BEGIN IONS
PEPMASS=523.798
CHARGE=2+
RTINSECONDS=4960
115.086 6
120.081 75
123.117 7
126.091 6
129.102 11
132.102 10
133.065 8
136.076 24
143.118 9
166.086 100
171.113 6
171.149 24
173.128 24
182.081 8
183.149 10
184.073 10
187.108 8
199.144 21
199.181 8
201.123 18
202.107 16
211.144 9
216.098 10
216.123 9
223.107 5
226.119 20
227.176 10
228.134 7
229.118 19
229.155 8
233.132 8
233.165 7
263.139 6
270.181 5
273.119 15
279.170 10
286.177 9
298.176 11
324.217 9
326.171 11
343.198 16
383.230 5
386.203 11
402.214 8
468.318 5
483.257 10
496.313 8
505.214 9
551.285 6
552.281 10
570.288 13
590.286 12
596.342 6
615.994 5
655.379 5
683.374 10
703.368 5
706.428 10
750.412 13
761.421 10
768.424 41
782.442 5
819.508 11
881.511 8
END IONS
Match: VVSPISQGLF - 99%
PTMs: none
Formula: C49H79N11O14
Matched intensity: 46%
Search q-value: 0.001
Source protein: Cocaine esterase (CES2, O00748)
Location: 238-247
Residues whose order the peaks leave open: S6-G8
Interpreted peaks: 166.09: y1; 279.17: y2; 551.29: y5; 761.42: y7; 199.14: b2; 286.18: b3; 383.23: b4; 496.31: b5; 768.42: b8; 881.51: b9; 750.41: b8-H2O; 171.15: a2; 468.32: a5; 273.12: internal SQG; 298.18: internal SPI; 386.20: internal ISQG; 483.26: internal PISQG; 596.34: internal PISQGL; 120.08: imm F

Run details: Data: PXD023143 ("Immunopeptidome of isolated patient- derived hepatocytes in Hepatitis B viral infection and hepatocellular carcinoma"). Organism(s): Homo sapiens. The peptides were analyzed without enzymatic digestion. Data were collected with HCD fragmentation on Orbitrap Fusion Lumos.